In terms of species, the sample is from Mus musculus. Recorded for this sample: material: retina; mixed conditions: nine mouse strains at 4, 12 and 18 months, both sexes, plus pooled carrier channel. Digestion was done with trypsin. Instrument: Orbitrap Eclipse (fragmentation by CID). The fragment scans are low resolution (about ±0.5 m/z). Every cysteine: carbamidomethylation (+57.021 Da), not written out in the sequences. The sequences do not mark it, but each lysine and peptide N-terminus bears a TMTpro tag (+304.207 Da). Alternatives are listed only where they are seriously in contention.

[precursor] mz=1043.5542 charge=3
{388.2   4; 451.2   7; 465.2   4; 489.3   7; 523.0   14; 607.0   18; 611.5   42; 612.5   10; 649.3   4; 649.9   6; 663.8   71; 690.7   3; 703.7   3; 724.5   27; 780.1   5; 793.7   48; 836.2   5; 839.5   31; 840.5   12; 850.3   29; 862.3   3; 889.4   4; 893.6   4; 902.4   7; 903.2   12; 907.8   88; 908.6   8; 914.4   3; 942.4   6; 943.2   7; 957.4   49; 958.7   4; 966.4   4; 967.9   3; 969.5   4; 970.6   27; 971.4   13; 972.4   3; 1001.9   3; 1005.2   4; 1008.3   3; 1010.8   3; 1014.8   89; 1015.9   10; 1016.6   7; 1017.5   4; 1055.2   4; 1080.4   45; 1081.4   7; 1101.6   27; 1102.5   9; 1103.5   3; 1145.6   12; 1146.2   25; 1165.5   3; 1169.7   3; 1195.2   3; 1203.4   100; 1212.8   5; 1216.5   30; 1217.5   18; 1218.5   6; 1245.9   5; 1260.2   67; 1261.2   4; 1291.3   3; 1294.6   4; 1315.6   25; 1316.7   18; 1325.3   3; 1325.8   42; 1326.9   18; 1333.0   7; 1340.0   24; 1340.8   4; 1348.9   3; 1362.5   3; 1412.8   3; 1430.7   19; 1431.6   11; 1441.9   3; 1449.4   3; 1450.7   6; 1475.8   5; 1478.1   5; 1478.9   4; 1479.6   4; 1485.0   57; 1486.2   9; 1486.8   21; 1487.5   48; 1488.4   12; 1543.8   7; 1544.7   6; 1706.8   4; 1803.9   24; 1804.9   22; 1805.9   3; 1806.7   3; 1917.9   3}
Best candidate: CFKPALPYLDVDMMDICK - 0.99
Elemental formula: C122[13C]21H229N25[15N]6O37S4
Monoisotopic mass: 3127.6400 Da
Precursor error: +0.2 ppm
Backbone bonds with an ion: 15 of 17
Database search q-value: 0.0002
Explained peaks:
- 1203.4: b15++
- 1014.8: b12++
- 907.8: b10++
- 663.8: b6++
- 957.4: b11++
- 793.7: b8++
- 1080.4: b13++
- 1325.8: b6
- 611.5: y2
- 839.5: y4
- 1216.5: y7
- 850.3: b9++
- 1101.6: y6
- 970.6: y5
- 724.5: y3
- 1315.6: y8
- 1803.9: y12
- 1340.0: b17++
- 1804.9: y12 isotope
- 1430.7: y9
- 1316.7: y8 isotope
- 1217.5: y7 isotope
- 1326.9: b6 isotope
- 607.0: b5++
- 523.0: b3++
- 971.4: y5 isotope
- 1145.6: b14++
- 840.5: y4 isotope
- 1431.6: y9 isotope
- 612.5: y2 isotope
- 1102.5: y6 isotope
- 1016.6: a3
- 451.2: y1
- 1333.0: y17++
- 1543.8: y10
- 1544.7: y10 isotope
- 1212.8: b5
- 1706.8: y11
- 465.2: b1